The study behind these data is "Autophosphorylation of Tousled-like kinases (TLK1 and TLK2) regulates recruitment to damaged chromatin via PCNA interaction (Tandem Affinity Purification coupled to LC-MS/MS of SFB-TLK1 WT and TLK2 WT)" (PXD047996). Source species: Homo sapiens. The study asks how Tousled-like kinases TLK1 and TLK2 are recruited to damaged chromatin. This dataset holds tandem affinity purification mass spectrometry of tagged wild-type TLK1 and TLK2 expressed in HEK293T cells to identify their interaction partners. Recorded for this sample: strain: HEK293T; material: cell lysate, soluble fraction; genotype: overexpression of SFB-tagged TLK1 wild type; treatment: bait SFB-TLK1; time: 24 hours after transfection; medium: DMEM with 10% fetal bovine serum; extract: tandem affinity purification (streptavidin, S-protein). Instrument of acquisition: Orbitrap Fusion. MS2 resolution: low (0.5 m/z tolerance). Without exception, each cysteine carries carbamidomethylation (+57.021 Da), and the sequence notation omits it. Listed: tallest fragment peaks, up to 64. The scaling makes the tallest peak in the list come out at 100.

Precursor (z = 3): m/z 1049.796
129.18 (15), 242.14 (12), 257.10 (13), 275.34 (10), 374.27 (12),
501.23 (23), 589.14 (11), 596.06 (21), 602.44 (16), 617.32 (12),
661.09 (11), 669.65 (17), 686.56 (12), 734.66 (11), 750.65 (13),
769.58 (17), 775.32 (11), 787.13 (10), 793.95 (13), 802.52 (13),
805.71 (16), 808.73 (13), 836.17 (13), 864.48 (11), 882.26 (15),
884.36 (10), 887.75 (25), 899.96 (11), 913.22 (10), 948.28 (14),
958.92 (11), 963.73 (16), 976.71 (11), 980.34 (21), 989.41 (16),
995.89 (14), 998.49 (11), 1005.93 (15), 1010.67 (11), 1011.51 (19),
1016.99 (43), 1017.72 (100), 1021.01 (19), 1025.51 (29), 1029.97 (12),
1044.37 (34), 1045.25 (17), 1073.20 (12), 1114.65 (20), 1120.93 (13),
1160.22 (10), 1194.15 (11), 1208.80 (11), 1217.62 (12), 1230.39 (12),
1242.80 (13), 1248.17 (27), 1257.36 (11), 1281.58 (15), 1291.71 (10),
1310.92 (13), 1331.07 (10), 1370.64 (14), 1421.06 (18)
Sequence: none found